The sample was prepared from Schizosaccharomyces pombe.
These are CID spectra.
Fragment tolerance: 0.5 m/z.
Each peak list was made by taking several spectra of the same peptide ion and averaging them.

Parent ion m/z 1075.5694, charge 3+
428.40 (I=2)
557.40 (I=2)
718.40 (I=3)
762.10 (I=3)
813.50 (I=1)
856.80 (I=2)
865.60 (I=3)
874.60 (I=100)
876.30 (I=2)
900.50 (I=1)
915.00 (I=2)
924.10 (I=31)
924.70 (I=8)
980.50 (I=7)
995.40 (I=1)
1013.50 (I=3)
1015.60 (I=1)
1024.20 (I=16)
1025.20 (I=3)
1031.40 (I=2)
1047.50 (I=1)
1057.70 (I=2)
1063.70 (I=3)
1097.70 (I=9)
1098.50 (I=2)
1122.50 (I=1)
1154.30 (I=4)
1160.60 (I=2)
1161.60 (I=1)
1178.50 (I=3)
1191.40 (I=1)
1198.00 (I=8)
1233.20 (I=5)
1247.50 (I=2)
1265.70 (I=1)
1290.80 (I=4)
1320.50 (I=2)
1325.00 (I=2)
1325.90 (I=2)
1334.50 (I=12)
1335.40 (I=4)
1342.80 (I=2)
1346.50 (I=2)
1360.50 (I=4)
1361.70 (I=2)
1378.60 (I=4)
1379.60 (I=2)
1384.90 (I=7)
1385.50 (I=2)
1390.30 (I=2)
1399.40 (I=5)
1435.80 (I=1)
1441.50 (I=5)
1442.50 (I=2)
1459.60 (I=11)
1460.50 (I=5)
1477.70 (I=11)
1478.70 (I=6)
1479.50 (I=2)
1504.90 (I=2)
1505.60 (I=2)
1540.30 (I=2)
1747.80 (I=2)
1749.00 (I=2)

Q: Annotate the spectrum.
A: 428.40 is y4, 718.40 is y13 2+, 762.10 is y14 2+, 865.60 is y16-H2O 2+, 874.60 is y16 2+, 924.10 is y17 2+, 980.50 is y18 2+, 1013.50 is b10-H2O, 1024.20 is y19 2+, 1031.40 is b10, 1097.70 is y20 2+, 1154.30 is y21 2+, 1160.60 is b11-H2O, 1161.60 is b11-H2O isotope, 1178.50 is b11, 1198.00 is y22 2+, 1233.20 is y23 2+, 1290.80 is y24 2+, 1334.50 is y25 2+ or b25 2+, 1378.60 is b13, 1379.60 is b13 isotope, 1384.90 is y26 2+, 1399.40 is b26 2+, 1441.50 is y27 2+, 1459.60 is b14-H2O, 1460.50 is b14-H2O isotope, 1477.70 is b14, 1478.70 is b14 isotope, 1747.80 is y16, 1749.00 is y16 isotope

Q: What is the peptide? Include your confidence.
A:
1) ITELTSDASLFSLVPQSPSEHLTTLEPIAK (0.99)

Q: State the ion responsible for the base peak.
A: The ion observed at m/z 874.60 is y16 2+. It represents the last 16 residues (PQSPSEHLTTLEPIAK), charge 2+.